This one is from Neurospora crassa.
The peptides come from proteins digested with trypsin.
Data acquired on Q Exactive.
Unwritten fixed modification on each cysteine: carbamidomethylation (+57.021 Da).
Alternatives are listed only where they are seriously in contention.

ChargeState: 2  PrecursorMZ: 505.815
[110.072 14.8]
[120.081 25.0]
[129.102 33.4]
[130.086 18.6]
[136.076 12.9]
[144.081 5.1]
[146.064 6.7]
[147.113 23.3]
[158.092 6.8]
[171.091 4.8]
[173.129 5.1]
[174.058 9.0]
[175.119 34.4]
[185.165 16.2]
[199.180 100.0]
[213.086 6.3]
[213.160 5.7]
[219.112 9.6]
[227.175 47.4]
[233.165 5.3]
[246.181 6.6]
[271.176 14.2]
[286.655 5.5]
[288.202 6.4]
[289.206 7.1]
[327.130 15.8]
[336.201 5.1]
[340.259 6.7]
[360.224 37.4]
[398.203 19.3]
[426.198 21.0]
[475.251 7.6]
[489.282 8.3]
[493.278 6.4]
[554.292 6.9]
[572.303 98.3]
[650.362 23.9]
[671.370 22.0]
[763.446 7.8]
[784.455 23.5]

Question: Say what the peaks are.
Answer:
147.113  y1 +K
246.181  y2 +V
360.224  y4 +GG
475.251  y5 +D
572.303  y6 +P
286.655  y6(2+)
671.370  y7 +V
784.455  y8 +I
227.175  b2 +LI
340.259  b3 +I
129.102  y1-H2O
130.086  y1-NH3
554.292  y6-H2O
199.180  a2
185.165  int. IV-CO
213.086  int. PD
213.160  int. IV
327.130  int. PDGG
426.198  int. PDGGV

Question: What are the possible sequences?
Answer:
- LIIVPDGGVK - 0.99

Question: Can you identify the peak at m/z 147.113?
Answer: m/z 147.113, ion y1, the last residue (K), charge 1+.